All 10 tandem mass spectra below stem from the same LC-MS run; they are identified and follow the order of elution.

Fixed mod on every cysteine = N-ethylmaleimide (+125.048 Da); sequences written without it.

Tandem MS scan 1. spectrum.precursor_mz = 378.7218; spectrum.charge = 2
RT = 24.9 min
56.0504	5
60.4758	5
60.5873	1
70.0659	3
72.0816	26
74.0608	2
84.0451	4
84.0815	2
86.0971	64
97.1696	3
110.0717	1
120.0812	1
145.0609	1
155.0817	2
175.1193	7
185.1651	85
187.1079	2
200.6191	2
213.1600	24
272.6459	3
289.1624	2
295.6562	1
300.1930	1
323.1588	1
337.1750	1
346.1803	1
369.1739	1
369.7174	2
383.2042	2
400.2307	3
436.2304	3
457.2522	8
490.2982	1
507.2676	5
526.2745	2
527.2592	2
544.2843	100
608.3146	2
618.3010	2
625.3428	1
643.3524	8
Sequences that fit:
#1 LVSGPQR (confidence 99%)
Theoretical neutral mass: 755.4290 Da | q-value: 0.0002 | Precursor neutral mass: 755.429 Da
Fragment annotation: 544.2843: y5 | 185.1651: a2 | 86.0971: immonium L/I | 72.0816: immonium V | 213.1600: b2 | 457.2522: y4 | 643.3524: y6 | 175.1193: y1 | 84.0451: immonium Q-NH3 | 400.2307: y3 | 272.6459: y5²⁺ | 70.0659: immonium P | 369.7174: precursor-H2O²⁺ | 155.0817: int(GP) | 187.1079: int(VS) | 527.2592: y5-NH3 | 383.2042: y3-NH3 | 526.2745: y5-H2O | 625.3428: y6-H2O | 300.1930: b3 | 145.0609: int(SG)

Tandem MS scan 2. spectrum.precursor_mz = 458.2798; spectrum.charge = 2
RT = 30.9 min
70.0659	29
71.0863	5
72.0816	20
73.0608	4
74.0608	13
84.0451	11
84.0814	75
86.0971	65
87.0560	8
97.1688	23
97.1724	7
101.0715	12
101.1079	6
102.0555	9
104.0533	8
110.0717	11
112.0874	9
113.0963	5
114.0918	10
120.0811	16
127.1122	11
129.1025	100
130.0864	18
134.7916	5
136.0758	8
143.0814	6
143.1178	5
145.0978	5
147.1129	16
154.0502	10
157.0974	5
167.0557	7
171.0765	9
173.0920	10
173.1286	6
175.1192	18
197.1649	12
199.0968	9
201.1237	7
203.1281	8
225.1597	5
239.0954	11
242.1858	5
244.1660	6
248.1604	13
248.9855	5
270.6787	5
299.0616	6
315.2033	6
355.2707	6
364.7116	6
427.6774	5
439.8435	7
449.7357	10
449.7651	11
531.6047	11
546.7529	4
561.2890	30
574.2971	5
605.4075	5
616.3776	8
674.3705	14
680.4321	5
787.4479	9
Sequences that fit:
#1 KIIPSETK (confidence 99%)
Theoretical neutral mass: 914.5437 Da | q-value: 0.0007 | Precursor neutral mass: 914.545 Da
Fragment annotation: 129.1025: y1-H2O | 84.0814: immonium K-NH3 | 86.0971: immonium L/I | 561.2890: y5 | 70.0659: immonium P | 130.0864: y1-NH3 | 147.1129: y1 | 674.3705: y6 | 74.0608: immonium T | 248.1604: y2 | 84.0451: immonium E-H2O | 449.7651: precursor-NH3²⁺ | 102.0555: immonium E | 787.4479: y7 | 355.2707: b3 | 101.1079: a1 | 242.1858: b2 | 225.1597: b2-NH3

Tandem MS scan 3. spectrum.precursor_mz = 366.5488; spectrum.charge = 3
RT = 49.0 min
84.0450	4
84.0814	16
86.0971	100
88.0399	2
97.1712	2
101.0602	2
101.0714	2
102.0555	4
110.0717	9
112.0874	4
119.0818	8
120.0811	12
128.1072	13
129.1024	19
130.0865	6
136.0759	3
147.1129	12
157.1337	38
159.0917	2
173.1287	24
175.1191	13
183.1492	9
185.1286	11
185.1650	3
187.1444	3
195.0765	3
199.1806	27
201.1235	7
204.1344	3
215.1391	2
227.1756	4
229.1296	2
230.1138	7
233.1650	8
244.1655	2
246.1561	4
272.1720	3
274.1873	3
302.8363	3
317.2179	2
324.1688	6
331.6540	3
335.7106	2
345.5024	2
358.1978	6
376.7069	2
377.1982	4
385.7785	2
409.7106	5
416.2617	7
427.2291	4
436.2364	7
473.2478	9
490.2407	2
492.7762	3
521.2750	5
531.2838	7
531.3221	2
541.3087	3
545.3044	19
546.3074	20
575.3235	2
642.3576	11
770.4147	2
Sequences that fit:
#1 LITQTSHLGK (confidence 99%)
Theoretical neutral mass: 1096.6241 Da | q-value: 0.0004 | Protein match: Protein phosphatase Slingshot (ssh, Q6NN85) | Precursor neutral mass: 1096.625 Da
Fragment annotation: 86.0971: immonium L/I | 199.1806: a2 | 129.1024: y1-H2O | 84.0814: immonium K-NH3 | 147.1129: y1 | 642.3576: y6 | 110.0717: immonium H | 436.2364: y8²⁺ | 130.0865: y1-NH3 | 227.1756: b2 | 84.0450: immonium Q-NH3 | 427.2291: y8-H2O²⁺ | 377.1982: y7-NH3²⁺ | 204.1344: y2 | 541.3087: y5 | 492.7762: y9²⁺ | 376.7069: y7-H2O²⁺ | 770.4147: y7 | 317.2179: y3 | 101.0714: immonium Q

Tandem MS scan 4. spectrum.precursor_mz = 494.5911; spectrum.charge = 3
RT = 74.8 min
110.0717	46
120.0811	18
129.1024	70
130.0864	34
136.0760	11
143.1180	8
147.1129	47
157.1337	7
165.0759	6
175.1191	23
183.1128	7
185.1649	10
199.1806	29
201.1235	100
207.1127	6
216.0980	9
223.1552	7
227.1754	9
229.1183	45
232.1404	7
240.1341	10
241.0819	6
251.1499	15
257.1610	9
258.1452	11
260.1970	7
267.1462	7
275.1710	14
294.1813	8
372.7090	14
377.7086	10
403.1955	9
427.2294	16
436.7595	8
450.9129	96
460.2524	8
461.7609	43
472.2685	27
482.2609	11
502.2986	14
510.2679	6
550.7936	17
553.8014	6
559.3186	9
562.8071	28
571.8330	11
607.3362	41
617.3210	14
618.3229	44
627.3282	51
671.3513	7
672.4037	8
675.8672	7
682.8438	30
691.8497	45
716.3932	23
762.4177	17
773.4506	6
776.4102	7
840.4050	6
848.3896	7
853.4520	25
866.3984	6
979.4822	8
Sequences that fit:
#1 VEEGTLHVDNIQK (confidence 99%)
Theoretical neutral mass: 1480.7522 Da | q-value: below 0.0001 | Precursor neutral mass: 1480.751 Da
Fragment annotation: 201.1235: a2 | 129.1024: y1-H2O | 627.3282: y11²⁺ | 147.1129: y1 | 110.0717: immonium H | 691.8497: y12²⁺ | 229.1183: b2 | 618.3229: y11-H2O²⁺ | 130.0864: y1-NH3 | 682.8438: y12-H2O²⁺ | 562.8071: y10²⁺ | 853.4520: y7 | 716.3932: y6 | 427.2294: y7²⁺ | 251.1499: int(LH) | 502.2986: y4 | 617.3210: y5 | 275.1710: y2 | 258.1452: y2-NH3 | 257.1610: y2-H2O | 223.1552: int(LH-CO) | 553.8014: y10-H2O²⁺

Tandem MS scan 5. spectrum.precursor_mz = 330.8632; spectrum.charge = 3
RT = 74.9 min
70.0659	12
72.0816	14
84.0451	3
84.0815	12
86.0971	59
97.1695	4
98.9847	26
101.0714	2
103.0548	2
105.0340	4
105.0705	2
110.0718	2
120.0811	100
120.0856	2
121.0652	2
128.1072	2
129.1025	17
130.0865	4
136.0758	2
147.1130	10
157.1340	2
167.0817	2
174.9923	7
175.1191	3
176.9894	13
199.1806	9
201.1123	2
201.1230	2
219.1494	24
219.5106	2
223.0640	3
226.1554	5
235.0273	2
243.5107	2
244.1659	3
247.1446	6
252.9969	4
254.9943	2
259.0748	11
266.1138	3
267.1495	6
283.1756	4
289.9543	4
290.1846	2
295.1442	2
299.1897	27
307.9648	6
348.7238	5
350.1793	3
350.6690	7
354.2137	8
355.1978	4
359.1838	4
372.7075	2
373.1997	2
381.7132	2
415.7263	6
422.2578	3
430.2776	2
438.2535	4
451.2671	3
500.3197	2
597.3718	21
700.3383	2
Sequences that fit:
#1 FFVPKQPK (confidence 99%)
Theoretical neutral mass: 989.5698 Da | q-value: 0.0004 | Precursor neutral mass: 989.568 Da
Fragment annotation: 120.0811: immonium F | 299.1897: y5²⁺ | 219.1494: int(FV-CO) | 597.3718: y5 | 129.1025: y1-H2O | 72.0816: immonium V | 84.0815: immonium K-NH3 | 70.0659: immonium P | 147.1130: y1 | 354.2137: y3-H2O | 267.1495: a2 | 247.1446: int(FV) | 348.7238: y6²⁺ | 226.1554: y2-H2O | 130.0865: y1-NH3 | 355.1978: y3-NH3 | 244.1659: y2 | 451.2671: int(PKQP) | 422.2578: y7²⁺ | 84.0451: immonium Q-NH3 | 101.0714: immonium Q | 295.1442: b2 | 500.3197: y4

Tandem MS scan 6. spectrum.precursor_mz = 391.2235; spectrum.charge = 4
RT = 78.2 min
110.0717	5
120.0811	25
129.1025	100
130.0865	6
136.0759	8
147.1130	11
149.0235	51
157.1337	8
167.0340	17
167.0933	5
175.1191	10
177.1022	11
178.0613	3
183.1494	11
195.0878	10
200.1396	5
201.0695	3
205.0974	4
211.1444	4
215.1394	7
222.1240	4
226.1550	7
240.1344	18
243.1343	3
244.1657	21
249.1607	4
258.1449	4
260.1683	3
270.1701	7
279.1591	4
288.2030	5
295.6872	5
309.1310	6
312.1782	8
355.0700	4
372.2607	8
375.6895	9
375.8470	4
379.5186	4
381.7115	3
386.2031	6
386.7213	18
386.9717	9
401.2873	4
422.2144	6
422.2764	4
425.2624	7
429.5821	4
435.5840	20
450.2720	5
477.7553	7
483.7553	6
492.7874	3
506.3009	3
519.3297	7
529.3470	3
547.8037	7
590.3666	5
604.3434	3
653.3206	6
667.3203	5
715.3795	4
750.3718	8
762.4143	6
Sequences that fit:
#1 EKPIKGFGDAFKPK (confidence 99%)
Theoretical neutral mass: 1560.8664 Da | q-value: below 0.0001 | Protein match: E3 SUMO-protein ligase RanBP2 (Nup358, A0A0B4K7J2) | Precursor neutral mass: 1560.865 Da
Fragment annotation: 129.1025: y1-H2O | 120.0811: immonium F | 244.1657: y2 | 435.5840: y12³⁺ | 386.7213: precursor-H2O⁴⁺ | 240.1344: b2-H2O | 147.1130: y1 | 386.9717: precursor-NH3⁴⁺ | 372.2607: y3 | 519.3297: y4 | 477.7553: b9-H2O²⁺ | 226.1550: y2-H2O | 547.8037: y10²⁺ | 483.7553: y9²⁺ | 130.0865: y1-NH3 | 762.4143: y7 | 450.2720: b4-H2O | 590.3666: y5 | 295.6872: y5²⁺ | 258.1449: b2 | 381.7115: y7²⁺ | 604.3434: y11²⁺ | 260.1683: y4²⁺

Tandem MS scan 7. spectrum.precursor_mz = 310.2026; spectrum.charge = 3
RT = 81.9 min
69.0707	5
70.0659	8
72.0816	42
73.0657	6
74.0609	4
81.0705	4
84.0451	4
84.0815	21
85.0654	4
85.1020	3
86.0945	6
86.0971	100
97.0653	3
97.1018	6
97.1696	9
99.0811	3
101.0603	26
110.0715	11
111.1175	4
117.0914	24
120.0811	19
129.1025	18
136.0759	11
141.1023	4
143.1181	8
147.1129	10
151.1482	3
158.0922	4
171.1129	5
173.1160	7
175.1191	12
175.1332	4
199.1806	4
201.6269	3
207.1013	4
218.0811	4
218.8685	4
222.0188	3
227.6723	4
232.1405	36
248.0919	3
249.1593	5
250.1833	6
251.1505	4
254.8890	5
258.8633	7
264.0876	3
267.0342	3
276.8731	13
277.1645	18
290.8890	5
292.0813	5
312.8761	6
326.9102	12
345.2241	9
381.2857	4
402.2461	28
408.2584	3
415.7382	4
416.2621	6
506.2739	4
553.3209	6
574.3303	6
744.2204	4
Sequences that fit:
#1 LKLTAGLGR (confidence 99%)
Theoretical neutral mass: 927.5866 Da | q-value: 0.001 | Protein match: Vacuolar protein sorting 13B, isoform A (Vps13B, Q9VAD3) | Precursor neutral mass: 927.586 Da
Fragment annotation: 86.0971: immonium L/I | 232.1405: y2 | 402.2461: y4 | 84.0815: immonium K-NH3 | 175.1191: y1 | 345.2241: y3 | 173.1160: y3²⁺ | 574.3303: y6 | 74.0609: immonium T | 158.0922: y1-NH3 | 408.2584: y8²⁺ | 201.6269: y4²⁺

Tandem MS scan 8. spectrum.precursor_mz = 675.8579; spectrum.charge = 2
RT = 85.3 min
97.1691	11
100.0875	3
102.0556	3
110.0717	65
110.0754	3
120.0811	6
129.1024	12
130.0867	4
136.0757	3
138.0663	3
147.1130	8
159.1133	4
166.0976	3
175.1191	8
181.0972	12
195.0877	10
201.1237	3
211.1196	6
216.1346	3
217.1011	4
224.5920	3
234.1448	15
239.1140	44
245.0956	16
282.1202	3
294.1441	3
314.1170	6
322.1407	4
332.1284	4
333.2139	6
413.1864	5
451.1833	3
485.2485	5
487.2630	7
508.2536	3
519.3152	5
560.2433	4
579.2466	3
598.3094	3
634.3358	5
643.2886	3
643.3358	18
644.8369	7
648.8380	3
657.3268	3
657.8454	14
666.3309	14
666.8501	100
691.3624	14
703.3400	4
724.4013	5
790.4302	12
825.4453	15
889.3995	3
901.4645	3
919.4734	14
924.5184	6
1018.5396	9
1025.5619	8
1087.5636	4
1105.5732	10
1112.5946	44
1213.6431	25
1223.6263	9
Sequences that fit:
#1 HTSTVTTITFSR (confidence 90%)
Theoretical neutral mass: 1349.6939 Da | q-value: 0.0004 | Protein match: Transcription initiation factor TFIID subunit 5 (Taf5, P49846) | Precursor neutral mass: 1349.701 Da
Fragment annotation: 666.8501: precursor-H2O²⁺ | 110.0717: immonium H | 239.1140: b2 | 1112.5946: y10 | 1213.6431: y11 | 825.4453: y7 | 175.1191: y1 | 1025.5619: y9 | 924.5184: y8 | 211.1196: a2 | 120.0811: immonium F | 724.4013: y6 | 201.1237: int(TV) | 508.2536: b5-H2O

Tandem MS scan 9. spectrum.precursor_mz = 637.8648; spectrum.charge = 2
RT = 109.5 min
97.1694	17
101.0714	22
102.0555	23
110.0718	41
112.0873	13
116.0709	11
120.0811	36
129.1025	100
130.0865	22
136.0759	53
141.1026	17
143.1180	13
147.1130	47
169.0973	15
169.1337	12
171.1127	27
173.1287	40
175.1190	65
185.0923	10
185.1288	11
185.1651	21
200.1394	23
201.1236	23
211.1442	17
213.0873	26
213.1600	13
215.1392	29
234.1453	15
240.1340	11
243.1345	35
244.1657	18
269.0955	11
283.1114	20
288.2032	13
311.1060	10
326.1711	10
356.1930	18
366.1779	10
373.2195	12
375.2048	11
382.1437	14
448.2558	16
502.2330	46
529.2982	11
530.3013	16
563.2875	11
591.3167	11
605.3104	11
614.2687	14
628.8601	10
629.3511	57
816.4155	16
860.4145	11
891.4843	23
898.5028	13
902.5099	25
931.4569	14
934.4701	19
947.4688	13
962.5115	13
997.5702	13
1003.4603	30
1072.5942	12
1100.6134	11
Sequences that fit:
#1 NLRELYLPTR (confidence 90%)
Theoretical neutral mass: 1273.7143 Da | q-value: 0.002 | Precursor neutral mass: 1273.715 Da
Fragment annotation: 175.1190: y1 | 629.3511: precursor-NH3²⁺ | 136.0759: immonium Y | 902.5099: b7 | 102.0555: immonium E | 200.1394: a2 | 356.1930: y3-NH3 | 112.0873: immonium R-NH3 | 373.2195: y3 | 1100.6134: b9 | 628.8601: precursor-H2O²⁺

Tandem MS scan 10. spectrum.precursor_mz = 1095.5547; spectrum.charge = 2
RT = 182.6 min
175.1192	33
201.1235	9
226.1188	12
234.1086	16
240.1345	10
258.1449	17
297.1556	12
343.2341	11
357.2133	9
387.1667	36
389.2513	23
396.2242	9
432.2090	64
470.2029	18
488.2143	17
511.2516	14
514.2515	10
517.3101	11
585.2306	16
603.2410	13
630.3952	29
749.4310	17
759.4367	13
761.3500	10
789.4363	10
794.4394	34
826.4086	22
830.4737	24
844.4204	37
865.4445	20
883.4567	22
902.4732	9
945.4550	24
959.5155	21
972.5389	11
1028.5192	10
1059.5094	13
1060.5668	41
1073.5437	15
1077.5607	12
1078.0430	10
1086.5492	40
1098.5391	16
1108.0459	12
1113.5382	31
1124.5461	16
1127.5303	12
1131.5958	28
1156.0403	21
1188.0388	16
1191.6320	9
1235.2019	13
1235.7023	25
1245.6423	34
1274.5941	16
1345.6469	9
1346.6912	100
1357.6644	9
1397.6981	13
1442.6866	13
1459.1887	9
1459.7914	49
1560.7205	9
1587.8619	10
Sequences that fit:
#1 [-17.0265]-QFQTDKLTNATEAELQTIR (confidence 99%)
Theoretical neutral mass: 2189.0964 Da | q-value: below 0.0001 | Protein match: Alanine--tRNA ligase, mitochondrial (AlaRS-m, Q9VRJ1) | Precursor neutral mass: 2189.095 Da
Fragment annotation: 1346.6912: y12 | 1060.5668: y9 | 1086.5492: precursor-H2O²⁺ | 844.4204: b7 | 387.1667: b3 | 794.4394: y14²⁺ | 1245.6423: y11 | 175.1192: y1 | 630.3952: y5 | 1131.5958: y10 | 830.4737: y7 | 389.2513: y3 | 826.4086: b7-H2O | 959.5155: y8 | 470.2029: b4-H2O | 488.2143: b4 | 585.2306: b5-H2O | 759.4367: y6 | 1059.5094: b9 | 603.2410: b5 | 343.2341: int(KLT) | 517.3101: y4 | 1587.8619: y14 | 357.2133: int(DKL) | 1560.7205: b14 | 902.4732: y16²⁺

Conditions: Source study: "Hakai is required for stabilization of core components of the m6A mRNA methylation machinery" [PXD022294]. The biological source of the sample is Drosophila melanogaster. Conditions of this sample: strain: S2R+; material: cells; genotype: control knockdown (lacZ dsRNA). The proteins were cleaved with trypsin. Acquisition: HCD on Q Exactive Plus.